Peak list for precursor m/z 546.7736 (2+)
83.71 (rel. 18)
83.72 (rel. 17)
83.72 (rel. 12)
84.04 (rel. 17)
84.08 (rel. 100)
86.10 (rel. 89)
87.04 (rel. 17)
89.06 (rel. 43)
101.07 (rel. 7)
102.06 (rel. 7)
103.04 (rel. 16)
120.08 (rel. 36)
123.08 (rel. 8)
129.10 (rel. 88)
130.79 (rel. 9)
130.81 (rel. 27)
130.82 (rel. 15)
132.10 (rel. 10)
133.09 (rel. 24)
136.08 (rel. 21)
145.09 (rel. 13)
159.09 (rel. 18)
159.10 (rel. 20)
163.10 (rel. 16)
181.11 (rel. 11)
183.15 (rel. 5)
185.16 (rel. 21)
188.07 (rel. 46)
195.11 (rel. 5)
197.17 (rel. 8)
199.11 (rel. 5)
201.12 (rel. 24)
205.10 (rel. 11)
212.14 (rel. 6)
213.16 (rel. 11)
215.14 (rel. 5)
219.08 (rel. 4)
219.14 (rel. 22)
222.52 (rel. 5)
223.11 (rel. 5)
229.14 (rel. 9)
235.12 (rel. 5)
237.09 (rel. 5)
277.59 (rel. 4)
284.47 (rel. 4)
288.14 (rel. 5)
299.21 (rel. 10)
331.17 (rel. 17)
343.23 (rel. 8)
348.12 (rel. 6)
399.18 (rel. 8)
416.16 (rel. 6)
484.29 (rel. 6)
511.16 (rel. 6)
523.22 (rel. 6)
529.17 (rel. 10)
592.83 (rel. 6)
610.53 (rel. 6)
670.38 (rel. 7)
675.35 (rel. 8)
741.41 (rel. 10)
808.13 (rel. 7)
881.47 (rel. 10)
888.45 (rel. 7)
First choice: KTLPTEAM(+15.99)W (0.99)
Modifications: oxidation on M8; Monoisotopic mass: 1091.5321 Da; Error: +0.5 ppm; Intensity explained: 28%; Backbone bonds with an ion: 4 of 8; Protein match: U3 small nucleolar RNA-associated protein 6 homolog (UTP6, Q9NYH9); Protein positions: 318-326; Observed mass: 1091.533 Da; Order not fixed by the main ion series: K1-L3, P4-E6
Peak assignments: imm K-NH3 = 84.08 | imm L/I = 86.10 | imm W = 159.09 | imm E-H2O = 84.04 | y1 = 205.10 | b7 = 741.41 | b3 = 343.23 | imm E = 102.06 | b8 = 888.45 | b6 = 670.38 | b2-H2O = 212.14 | y2-CH4SO = 288.14

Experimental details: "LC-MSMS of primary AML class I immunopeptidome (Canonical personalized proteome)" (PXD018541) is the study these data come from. The sample under study is from Homo sapiens. Sample conditions: material: leukemic blasts; clinical group: acute myeloid leukemia; extract: MHC class I peptides. These peptides were analyzed without prior protease digestion. What were the spectra measured on? Q Exactive HF.